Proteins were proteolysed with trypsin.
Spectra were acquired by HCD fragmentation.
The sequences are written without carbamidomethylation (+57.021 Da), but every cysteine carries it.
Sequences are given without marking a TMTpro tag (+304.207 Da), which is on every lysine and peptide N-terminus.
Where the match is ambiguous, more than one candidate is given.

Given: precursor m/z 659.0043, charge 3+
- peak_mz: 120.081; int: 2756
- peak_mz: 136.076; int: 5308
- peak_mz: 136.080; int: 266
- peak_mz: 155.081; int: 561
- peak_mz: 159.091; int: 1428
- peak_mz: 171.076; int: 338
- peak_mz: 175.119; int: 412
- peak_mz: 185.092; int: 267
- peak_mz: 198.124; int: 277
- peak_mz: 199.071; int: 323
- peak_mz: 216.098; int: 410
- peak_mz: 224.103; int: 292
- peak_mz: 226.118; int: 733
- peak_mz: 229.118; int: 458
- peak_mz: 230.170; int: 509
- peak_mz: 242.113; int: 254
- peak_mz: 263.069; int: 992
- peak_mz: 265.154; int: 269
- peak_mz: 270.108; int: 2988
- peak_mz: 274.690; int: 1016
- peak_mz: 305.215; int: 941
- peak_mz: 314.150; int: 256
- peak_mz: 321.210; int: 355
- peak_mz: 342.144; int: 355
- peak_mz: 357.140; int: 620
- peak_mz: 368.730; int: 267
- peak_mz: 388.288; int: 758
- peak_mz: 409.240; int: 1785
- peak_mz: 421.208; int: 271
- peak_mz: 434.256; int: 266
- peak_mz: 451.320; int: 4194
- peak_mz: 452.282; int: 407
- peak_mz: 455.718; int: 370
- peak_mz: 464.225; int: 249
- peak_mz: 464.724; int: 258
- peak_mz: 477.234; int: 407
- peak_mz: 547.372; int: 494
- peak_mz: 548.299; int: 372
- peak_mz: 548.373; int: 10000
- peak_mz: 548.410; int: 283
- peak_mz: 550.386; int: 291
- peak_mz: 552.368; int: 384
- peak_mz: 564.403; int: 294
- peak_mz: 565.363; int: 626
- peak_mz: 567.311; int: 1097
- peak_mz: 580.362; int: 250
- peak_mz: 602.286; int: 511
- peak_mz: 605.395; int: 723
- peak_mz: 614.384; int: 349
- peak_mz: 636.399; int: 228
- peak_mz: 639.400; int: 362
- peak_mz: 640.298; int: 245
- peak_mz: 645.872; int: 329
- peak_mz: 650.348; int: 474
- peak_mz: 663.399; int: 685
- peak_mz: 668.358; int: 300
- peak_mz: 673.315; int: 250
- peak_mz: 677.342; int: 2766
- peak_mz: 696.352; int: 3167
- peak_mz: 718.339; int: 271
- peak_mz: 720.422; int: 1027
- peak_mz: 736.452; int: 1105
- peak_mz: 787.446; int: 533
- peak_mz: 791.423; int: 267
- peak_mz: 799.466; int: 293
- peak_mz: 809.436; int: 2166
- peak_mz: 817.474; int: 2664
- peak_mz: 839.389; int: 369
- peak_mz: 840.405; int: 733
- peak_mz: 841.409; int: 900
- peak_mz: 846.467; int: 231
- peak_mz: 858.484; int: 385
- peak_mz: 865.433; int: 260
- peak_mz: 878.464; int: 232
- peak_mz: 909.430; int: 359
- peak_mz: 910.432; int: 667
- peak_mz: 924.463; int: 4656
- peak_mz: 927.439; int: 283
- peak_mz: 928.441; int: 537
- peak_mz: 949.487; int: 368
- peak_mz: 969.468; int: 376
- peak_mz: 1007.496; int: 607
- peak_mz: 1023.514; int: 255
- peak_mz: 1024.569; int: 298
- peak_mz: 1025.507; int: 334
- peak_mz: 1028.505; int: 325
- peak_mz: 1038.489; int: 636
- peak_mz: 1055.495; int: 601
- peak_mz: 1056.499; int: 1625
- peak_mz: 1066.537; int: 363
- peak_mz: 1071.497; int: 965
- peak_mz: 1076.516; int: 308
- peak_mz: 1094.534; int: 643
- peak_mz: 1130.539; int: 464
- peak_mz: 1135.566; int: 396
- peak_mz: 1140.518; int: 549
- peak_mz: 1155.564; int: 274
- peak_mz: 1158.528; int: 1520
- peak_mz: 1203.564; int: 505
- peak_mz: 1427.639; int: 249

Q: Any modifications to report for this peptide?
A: Yes. To be listed: oxidation on M6.

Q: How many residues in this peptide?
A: The peptide is 12 residues long.

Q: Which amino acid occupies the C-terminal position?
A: Lysine (K).

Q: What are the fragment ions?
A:
F immonium	120.081
int. PG	155.081
int. SP	185.092
int. SPG-H2O	224.103
int. LD	229.118
int. SPG	242.113
int. DM(ox)	263.069
int. PGD	270.108
y2++	274.690
cleaved tag	305.215
int. SPGD	357.140
y5++	409.240
y1	451.320
b1	452.282
y2	548.373
b2	567.311
y3	663.399
a3	668.358
b3	696.352
y4	720.422
b4-H2O	791.423
y5-H2O	799.466
b4	809.436
y5	817.474
b5	924.463
b6-CH4SO	1007.496
b6	1071.497
b7-CH4SO	1094.534
a7	1130.539
b7-H2O	1140.518
b7	1158.528
b10	1427.639

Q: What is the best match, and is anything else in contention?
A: FDELDM(ox)SPGDPK
Confidence: high

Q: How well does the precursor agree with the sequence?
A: The calculated m/z is 659.0040, so the error is +0.5 ppm.

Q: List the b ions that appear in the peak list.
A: b1, b2, b3, b4, b5, b6, b7 and b10.

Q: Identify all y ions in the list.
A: y1, y2, y3, y4 and y5.